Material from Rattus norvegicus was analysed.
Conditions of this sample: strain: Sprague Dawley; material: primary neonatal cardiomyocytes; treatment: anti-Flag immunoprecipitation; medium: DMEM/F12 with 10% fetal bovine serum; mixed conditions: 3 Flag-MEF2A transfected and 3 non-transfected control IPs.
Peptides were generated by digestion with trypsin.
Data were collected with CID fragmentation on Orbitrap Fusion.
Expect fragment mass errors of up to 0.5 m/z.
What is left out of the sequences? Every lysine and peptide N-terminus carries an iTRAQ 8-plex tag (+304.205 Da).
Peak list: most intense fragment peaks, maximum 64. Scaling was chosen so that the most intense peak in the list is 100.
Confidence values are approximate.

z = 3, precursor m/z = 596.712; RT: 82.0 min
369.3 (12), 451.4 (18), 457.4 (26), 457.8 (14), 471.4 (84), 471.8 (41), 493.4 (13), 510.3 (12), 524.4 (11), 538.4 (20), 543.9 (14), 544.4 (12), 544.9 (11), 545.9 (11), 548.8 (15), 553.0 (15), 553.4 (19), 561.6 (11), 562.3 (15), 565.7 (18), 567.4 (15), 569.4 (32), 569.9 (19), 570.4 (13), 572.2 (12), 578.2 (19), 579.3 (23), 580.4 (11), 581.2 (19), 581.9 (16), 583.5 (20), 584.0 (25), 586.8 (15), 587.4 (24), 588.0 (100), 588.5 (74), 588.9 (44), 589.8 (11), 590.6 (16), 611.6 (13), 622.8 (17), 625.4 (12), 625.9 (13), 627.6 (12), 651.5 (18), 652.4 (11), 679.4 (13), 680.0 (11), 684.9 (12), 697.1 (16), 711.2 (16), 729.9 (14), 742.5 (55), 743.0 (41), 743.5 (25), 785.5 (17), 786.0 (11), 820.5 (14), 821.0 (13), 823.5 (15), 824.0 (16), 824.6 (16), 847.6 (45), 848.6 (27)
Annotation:
- y1 +K, 451.4
- y2 +S, 538.4
- y3 +L, 651.5
- y5 +PV, 847.6
- b3^2 +KGF, 471.4
- b5^2 +PV, 569.4
- b6^2 +L, 625.9
- y5 iso1, 848.6
Peptide candidates:
#1 KGFPVLSK (90%)
Share of listed intensity explained: 19%